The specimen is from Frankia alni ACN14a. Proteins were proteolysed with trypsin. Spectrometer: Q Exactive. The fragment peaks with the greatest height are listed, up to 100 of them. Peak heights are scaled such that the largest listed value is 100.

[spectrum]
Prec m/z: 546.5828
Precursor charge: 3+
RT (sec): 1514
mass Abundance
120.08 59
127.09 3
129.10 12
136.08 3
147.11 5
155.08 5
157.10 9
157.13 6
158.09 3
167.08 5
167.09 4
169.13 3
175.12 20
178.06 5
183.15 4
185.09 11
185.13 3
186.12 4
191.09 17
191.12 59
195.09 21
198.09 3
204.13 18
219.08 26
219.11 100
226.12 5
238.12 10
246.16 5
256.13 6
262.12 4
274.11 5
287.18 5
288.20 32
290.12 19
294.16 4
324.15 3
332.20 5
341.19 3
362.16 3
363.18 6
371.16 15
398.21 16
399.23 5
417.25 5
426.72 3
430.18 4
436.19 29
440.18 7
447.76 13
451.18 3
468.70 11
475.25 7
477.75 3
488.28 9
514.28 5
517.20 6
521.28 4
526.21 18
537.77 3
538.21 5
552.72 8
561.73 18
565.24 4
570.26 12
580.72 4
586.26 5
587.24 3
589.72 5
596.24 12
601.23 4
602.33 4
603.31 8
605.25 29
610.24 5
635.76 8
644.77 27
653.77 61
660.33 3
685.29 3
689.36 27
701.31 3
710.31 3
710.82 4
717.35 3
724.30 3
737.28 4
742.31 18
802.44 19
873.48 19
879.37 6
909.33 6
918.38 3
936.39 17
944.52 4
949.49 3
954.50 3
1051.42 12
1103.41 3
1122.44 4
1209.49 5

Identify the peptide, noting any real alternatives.
FALPSAN(deam)GHGDGDGHGK - 0.99

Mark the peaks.
120.08	immonium F
129.10	y1-H2O
147.11	y1
157.10	int. PS-CO
157.13	int. AL-CO
167.09	int. GH-CO
185.09	int. PS
185.13	int. AL
186.12	y2-H2O
191.12	a2
195.09	int. GH
204.13	y2
219.11	b2
238.12	int. PSA-H2O
256.13	int. PSA
332.20	b3
341.19	y3
371.16	int. PSAN(deam)
398.21	y4
436.19	y14^3
440.18	y9^2
468.70	y10^2
517.20	y11-H2O^2
526.21	y11^2
552.72	y12-H2O^2
561.73	y12^2
565.24	int. PSAN(deam)GH
570.26	y6
596.24	y13-H2O^2
605.25	y13^2
644.77	y14-H2O^2
653.77	y14^2
685.29	y7
701.31	y15-H2O^2
710.31	y15^2
710.82	y15^2 M+1
724.30	y8-H2O
742.31	y8
879.37	y9
918.38	y10-H2O
936.39	y10
1051.42	y11
1209.49	y13